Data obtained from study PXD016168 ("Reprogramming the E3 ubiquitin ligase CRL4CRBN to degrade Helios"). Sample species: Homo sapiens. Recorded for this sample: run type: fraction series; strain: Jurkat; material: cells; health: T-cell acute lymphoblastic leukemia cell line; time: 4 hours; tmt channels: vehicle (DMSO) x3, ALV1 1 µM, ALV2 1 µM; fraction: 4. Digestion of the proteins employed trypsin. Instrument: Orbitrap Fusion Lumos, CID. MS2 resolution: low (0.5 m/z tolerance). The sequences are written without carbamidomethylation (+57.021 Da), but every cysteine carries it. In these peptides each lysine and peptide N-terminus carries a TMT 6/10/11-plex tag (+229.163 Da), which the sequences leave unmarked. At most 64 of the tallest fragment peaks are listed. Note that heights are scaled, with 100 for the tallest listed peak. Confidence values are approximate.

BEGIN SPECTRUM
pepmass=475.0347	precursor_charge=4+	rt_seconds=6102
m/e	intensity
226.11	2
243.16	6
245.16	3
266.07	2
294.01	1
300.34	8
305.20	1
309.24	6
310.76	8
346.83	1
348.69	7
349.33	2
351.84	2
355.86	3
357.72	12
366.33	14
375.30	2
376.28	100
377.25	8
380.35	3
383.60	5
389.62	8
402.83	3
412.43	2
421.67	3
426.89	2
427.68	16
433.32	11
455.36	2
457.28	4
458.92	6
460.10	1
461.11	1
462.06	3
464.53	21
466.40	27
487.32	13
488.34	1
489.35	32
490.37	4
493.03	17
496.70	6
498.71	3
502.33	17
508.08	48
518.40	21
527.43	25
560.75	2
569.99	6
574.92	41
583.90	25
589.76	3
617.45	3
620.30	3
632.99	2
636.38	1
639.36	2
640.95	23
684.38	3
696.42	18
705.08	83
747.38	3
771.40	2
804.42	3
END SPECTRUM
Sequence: IHETIETINQLK - firm, 99%
Mods: only the fixed ones | Formula: C79[13C]8H147N19[15N]2O25 | Theoretical neutral mass: 1896.1086 Da | Error: +0.6 ppm | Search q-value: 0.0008 | From protein: SWI/SNF-related matrix-associated actin-dependent regulator of chromatin subfamily D member 1 (SMARCD1, Q96GM5) | Organism: Homo sapiens | Neutral mass: 1896.110 Da | Residues the ladder does not order: I1-T7
Peak assignments:
y1 376.28
y2 489.35
y3 617.45
y4 2+ 366.33
b7 2+ 527.43
b8 2+ 583.90
b9 2+ 640.95
b10 2+ 705.08
y6-H2O 2+ 464.53
b7-H2O 2+ 518.40
b8-H2O 2+ 574.92
y1 isotope 377.25
y2 isotope 490.37